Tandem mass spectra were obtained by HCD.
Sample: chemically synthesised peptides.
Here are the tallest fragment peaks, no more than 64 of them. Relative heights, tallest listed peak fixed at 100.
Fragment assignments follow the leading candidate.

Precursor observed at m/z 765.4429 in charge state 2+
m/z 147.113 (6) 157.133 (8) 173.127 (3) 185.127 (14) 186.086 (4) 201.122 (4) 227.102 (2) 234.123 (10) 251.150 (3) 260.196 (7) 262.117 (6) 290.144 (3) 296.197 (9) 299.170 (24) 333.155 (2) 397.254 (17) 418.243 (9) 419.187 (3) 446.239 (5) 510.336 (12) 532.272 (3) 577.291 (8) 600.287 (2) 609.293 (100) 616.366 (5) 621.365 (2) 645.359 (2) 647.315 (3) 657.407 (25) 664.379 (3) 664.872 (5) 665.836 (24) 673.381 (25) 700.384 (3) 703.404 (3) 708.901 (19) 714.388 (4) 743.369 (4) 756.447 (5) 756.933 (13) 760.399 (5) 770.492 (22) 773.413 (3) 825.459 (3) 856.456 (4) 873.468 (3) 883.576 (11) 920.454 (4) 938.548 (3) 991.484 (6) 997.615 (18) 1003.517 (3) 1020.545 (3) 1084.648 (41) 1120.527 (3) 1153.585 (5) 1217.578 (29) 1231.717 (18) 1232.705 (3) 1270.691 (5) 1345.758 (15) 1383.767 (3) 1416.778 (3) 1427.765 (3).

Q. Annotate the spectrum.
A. y1+ (147.113); a2+ (157.133); b2+ (185.127); int(AN) (186.086); int(NF-CO) (234.123); int(LH) (251.150); y2+ (260.196); int(NF) (262.117); b3+ (299.170); int(ANF) (333.155); y3+ (397.254); a4+ (418.243); b4+ (446.239); y4+ (510.336); y10++ (616.366); b6+ (647.315); y5+ (657.407); y11-H2O++ (664.379); y11-NH3++ (664.872); y11++ (673.381); y12-NH3++ (700.384); y12++ (708.901); b7-NH3+ (743.369); prec-H2O++ (756.447); prec-NH3++ (756.933); b7+ (760.399); y6+ (770.492); b8-NH3+ (856.456); b8+ (873.468); y7+ (883.576); y8+ (997.615); b9-NH3+ (1003.517); b9+ (1020.545); y9+ (1084.648); y10+ (1231.717); b11+ (1270.691); y11+ (1345.758); b12+ (1383.767); y12+ (1416.778)

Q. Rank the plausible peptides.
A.
* IANFSNLLFLHLK	99%

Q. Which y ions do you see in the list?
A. y1, y2, y3, y4, y5, y6, y7, y8, y9, y10, y11 and y12.

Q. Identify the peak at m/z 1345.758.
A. m/z 1345.758 is y11+: the last 11 residues (NFSNLLFLHLK), charge 1+.

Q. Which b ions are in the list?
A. b2, b3, b4, b6, b7, b8, b9, b11 and b12.

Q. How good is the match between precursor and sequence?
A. The theoretical m/z is 765.4456, which gives an error of -3.5 ppm.